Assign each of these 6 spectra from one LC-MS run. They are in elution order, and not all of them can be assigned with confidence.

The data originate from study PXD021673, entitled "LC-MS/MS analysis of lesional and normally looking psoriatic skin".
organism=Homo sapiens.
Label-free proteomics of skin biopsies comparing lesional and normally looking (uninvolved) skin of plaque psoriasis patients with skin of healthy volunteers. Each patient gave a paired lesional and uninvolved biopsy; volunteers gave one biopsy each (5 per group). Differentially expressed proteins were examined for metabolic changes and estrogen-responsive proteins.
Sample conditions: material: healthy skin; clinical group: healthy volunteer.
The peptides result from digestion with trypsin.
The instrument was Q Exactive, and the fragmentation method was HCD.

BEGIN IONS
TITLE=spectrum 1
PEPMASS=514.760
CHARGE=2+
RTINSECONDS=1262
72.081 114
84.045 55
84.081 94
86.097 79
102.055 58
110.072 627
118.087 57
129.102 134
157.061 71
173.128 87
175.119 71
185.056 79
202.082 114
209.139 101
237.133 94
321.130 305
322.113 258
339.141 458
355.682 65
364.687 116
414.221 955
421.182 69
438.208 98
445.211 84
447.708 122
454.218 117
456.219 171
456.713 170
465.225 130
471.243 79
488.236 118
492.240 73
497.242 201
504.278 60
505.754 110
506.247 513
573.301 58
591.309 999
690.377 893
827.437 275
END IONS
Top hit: SNHVSRTEV
ID confidence: high, 99%
Alternatives: none close
Species: Homo sapiens
Precursor neutral mass: 1027.505 Da
Annotated peaks: 72.081 immonium V, 84.045 immonium E-H2O, 102.055 immonium E, 110.072 immonium H, 118.087 y1, 185.056 b2-NH3, 202.082 b2, 209.139 int HV-CO, 237.133 int HV, 321.130 b3-H2O, 322.113 b3-NH3, 339.141 b3, 414.221 y7++, 421.182 b4-NH3, 438.208 b4, 447.708 b8-NH3++, 456.219 b8++, 471.243 y8++, 504.278 y4, 505.754 parent-H2O++, 506.247 parent-NH3++, 573.301 y5-H2O, 591.309 y5, 690.377 y6, 827.437 y7

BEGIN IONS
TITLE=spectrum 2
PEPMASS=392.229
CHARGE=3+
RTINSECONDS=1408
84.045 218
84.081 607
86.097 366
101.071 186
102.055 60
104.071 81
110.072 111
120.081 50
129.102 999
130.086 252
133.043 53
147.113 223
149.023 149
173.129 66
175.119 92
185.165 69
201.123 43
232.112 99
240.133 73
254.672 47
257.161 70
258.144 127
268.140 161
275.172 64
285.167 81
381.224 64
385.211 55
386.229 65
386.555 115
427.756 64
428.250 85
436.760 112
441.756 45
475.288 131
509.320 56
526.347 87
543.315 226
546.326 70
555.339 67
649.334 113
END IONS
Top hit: QRLKCASLQK
ID confidence: high, 99%
Alternatives: none close
Species: Homo sapiens
Precursor neutral mass: 1173.665 Da
Annotated peaks: 84.045 immonium Q-NH3, 84.081 immonium K-NH3, 86.097 immonium L/I, 101.071 a1, 129.102 y1-H2O, 130.086 y1-NH3, 147.113 y1, 173.129 int SL-CO, 201.123 int SL, 232.112 int KC, 254.672 b4-H2O++, 257.161 y2-H2O, 258.144 y2-NH3, 268.140 b2-NH3, 275.172 y2, 285.167 b2, 381.224 b3-NH3, 385.211 b7-H2O++, 386.229 parent-H2O+++, 386.555 parent-NH3+++, 436.760 y8-H2O++, 441.756 b8-H2O++, 475.288 y4, 509.320 b4-NH3, 526.347 b4, 546.326 y5, 649.334 y6

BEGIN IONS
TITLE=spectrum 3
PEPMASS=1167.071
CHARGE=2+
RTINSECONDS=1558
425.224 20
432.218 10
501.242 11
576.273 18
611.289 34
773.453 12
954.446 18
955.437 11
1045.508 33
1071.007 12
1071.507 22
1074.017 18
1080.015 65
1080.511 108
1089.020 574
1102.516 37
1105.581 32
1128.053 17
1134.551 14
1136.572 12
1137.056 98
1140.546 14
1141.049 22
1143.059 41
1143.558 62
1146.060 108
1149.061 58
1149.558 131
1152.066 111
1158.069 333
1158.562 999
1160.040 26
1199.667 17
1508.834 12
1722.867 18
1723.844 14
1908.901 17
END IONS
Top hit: RGPNGEAGSAGPP[Oxidation]GPP[Oxidation]GLRGSP[Oxidation]GSR
ID confidence: very low, 25%
Alternatives: RGPNGEAGSAGP[Oxidation]P[Oxidation]GPPGLRGSP[Oxidation]GSR, very low, 5%
Precursor neutral mass: 2332.127 Da
Annotated peaks, taking the likeliest candidate: 425.224 b4, 432.218 y4, 501.242 y5-H2O, 576.273 y6, 611.289 b6, 954.446 b11, 1071.007 b24-H2O++, 1071.507 b24-NH3++, 1080.015 b24++, 1080.511 y24-NH3++, 1089.020 y24++, 1158.069 parent-H2O++, 1158.562 parent-NH3++, 1722.867 y19, 1908.901 y21

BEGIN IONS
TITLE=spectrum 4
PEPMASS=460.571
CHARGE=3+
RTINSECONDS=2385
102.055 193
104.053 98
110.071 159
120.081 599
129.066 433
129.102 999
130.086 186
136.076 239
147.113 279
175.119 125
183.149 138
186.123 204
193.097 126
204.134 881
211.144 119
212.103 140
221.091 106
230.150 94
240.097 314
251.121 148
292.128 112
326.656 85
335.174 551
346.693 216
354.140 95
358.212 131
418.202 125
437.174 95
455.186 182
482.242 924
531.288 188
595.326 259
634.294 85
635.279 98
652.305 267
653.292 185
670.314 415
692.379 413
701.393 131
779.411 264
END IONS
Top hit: EQNTKSPLFMGK
ID confidence: high, 99%
Alternatives: none close
Species: Homo sapiens
Precursor neutral mass: 1378.691 Da
Annotated peaks: 102.055 a1, 104.053 immonium M, 120.081 immonium F, 129.102 y1-H2O, 130.086 y1-NH3, 147.113 y1, 183.149 int PL-CO, 186.123 y2-H2O, 204.134 y2, 211.144 int PL, 230.150 int TK, 240.097 b2-H2O, 335.174 y3, 346.693 y6++, 354.140 b3-H2O, 358.212 int PLF, 455.186 b4-H2O, 482.242 y4, 595.326 y5, 670.314 b6-H2O, 692.379 y6, 779.411 y7

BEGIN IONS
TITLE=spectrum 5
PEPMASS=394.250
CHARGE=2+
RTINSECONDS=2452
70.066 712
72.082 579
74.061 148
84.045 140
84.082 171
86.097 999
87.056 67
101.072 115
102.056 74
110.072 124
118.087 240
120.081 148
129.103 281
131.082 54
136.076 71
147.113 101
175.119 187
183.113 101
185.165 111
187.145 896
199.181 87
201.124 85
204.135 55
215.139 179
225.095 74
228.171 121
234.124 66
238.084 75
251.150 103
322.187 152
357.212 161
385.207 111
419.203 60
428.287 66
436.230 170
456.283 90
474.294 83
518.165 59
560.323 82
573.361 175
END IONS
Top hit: no reliable match
Precursor neutral mass: 786.485 Da

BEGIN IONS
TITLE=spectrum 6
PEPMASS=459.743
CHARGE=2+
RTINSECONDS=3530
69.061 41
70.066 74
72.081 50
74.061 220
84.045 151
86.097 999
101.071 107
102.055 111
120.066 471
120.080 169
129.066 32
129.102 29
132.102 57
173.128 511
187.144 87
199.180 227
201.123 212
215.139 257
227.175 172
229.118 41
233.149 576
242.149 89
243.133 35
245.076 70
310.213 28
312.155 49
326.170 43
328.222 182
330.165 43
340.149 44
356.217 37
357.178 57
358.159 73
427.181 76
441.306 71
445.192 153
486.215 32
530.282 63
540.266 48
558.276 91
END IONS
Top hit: SLEDLQLT
ID confidence: high, 99%
Alternatives: none close
Species: Homo sapiens
Precursor neutral mass: 917.471 Da
Annotated peaks: 74.061 immonium T, 84.045 immonium E-H2O, 86.097 immonium L/I, 101.071 immonium Q, 102.055 y1-H2O, 120.066 y1, 173.128 a2, 201.123 b2, 215.139 y2-H2O, 229.118 int DL, 233.149 y2, 242.149 int LQ, 243.133 int LE, 245.076 int ED, 312.155 b3-H2O, 330.165 b3, 340.149 int LED-H2O, 357.178 int DLQ, 358.159 int LED, 427.181 b4-H2O, 445.192 b4, 530.282 a5, 540.266 b5-H2O, 558.276 b5